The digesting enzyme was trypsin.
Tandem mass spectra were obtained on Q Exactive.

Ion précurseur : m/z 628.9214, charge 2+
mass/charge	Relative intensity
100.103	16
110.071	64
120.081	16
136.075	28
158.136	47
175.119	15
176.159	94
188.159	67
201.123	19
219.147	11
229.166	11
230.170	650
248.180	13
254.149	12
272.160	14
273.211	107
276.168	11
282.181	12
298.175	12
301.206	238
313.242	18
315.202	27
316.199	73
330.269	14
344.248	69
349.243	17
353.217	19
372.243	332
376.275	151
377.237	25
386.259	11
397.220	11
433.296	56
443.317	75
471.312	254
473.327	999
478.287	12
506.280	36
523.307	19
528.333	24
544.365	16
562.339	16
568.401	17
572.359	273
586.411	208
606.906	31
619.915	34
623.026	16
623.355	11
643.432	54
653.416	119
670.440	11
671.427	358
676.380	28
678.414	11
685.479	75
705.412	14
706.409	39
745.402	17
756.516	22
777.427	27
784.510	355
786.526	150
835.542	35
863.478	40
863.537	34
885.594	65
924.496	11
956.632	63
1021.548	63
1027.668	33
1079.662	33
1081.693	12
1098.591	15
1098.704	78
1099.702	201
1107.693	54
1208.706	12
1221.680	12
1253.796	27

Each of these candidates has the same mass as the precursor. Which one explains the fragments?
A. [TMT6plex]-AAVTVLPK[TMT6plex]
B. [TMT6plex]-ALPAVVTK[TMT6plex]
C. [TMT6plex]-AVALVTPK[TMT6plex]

Pick A, [TMT6plex]-AAVTVLPK[TMT6plex]. Matched b and y ions stand at 13 for A, 3 for B and 7 for C.

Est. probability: 99%
Matched peaks:
376.275  y1+
473.327  y2+
586.411  y3+
685.479  y4+
786.526  y5+
885.594  y6+
956.632  y7+
301.206  b1+
372.243  b2+
471.312  b3+
572.359  b4+
671.427  b5+
784.510  b6+
568.401  y3-H2O+
653.416  b5-H2O+
273.211  a1+
344.248  a2+
443.317  a3+
544.365  a4+
643.432  a5+
756.516  a6+
619.915  precursor-H2O++
201.123  internal VT
254.149  internal AVT-H2O
272.160  internal AVT
230.170  intact tag